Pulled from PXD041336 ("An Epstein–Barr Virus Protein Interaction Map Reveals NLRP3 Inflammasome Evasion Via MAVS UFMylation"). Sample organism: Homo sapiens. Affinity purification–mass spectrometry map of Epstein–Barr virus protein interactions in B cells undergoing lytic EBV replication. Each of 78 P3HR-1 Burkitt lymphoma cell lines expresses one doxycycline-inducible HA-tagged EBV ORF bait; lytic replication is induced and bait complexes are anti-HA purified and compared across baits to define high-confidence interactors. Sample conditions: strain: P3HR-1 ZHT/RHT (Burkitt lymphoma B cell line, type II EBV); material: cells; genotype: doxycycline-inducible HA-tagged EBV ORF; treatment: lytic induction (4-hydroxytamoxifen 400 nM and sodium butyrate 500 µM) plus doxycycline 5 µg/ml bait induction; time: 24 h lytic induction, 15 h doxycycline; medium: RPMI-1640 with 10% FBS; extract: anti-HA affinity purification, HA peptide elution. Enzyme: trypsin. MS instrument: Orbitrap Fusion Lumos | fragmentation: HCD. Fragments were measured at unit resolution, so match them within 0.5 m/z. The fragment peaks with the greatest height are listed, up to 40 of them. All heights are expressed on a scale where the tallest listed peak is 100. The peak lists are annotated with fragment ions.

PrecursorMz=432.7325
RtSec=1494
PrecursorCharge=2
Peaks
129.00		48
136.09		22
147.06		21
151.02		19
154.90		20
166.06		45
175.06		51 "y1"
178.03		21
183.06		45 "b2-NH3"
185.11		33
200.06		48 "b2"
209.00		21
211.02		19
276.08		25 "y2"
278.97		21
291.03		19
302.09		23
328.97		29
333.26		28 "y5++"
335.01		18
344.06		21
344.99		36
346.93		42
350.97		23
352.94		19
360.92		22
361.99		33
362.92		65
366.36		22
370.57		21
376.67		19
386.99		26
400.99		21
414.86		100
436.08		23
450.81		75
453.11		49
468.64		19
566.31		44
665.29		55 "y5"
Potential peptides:
1. QAFLETR	85%
2. other	15%
Modified residues: none | Theoretical neutral mass: 863.4501 Da | Error: +0.4 ppm | Explained intensity: 19% | Bond coverage: 3 of 6 | Protein match: Adenylate cyclase type 8 (ADCY8, P40145) | Order not fixed by the main ion series: Q1-A2, F3-E5